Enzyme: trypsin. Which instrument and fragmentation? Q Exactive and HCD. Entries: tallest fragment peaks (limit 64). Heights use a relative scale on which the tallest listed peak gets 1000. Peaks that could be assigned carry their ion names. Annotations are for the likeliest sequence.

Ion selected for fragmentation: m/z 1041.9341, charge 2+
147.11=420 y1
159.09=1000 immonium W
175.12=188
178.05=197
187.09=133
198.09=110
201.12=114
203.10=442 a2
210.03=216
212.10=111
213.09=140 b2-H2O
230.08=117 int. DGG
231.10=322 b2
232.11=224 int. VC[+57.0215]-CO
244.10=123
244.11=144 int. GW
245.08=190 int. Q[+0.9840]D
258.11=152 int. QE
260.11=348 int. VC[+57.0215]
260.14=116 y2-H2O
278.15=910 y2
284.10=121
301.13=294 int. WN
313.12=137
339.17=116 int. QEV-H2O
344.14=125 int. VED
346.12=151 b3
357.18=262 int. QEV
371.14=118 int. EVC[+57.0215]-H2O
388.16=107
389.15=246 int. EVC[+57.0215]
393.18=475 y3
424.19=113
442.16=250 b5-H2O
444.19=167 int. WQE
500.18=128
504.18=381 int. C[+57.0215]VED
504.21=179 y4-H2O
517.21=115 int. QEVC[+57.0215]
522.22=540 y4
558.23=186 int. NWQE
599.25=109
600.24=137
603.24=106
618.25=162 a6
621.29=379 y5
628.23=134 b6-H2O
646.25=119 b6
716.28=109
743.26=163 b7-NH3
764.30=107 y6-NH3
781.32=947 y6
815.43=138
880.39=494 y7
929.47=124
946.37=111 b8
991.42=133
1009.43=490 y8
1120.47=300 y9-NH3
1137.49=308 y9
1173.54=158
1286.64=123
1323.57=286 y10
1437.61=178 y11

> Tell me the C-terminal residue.
Lysine (K)

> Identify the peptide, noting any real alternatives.
TQ[+0.9840]DGGWNWQEVC[+57.0215]VEDMK, 98%

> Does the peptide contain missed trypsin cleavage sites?
The peptide contains none.

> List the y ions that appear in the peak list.
y1, y2, y3, y4, y5, y6, y7, y8, y9, y10 and y11.